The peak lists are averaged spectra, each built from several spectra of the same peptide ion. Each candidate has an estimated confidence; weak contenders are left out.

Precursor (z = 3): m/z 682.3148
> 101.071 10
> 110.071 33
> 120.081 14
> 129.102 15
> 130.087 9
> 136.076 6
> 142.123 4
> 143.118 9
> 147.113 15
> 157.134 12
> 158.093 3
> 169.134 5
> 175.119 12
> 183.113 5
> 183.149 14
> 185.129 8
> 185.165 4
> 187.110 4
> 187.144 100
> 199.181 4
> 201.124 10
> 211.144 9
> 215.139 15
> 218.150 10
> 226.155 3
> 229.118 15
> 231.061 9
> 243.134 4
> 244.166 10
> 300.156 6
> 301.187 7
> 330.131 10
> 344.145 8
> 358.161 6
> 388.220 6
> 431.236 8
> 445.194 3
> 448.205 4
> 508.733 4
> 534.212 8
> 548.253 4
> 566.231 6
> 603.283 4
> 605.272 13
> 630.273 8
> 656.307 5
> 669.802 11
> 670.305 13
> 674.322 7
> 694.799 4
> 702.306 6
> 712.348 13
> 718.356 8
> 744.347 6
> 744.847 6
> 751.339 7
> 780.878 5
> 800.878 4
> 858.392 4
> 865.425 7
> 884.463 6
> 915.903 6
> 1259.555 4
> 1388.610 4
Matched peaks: y1+ +K (147.113), y2+ +P (244.166), y3+ +G (301.187), y4+ +S (388.220), y5+ +C[Carbamidomethyl] (548.253), y6+ +G (605.272), y7+ +L (718.356), y8+ +F (865.425), y12+ (1259.555), y12++ (630.273), y13++ +E (694.799), y14++ +I (751.339), y15++ +V (800.878), y16++ +D (858.392), y17++ +D (915.903), b2+ +TL (215.139), b4+ +DD (445.194), y1-H2O+ (129.102), y1-NH3+ (130.087), y2-H2O+ (226.155), a2+ (187.144), int(LD-CO) (201.124), int(LD) (229.118), int(DD) (231.061), int(IE) (243.134), int(IEG) (300.156), int(DDV) (330.131), int(LDD) (344.145), imm(F) (120.081)
Call: TLDDVIEGADIFLGC[Carbamidomethyl]SGPK and a potassium ion in place of a proton (+37.956 Da), position not fixed by the fragments 0.99
Protein's organism: Escherichia coli

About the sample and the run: Organism(s): Escherichia coli. Note that fragmentation was by HCD.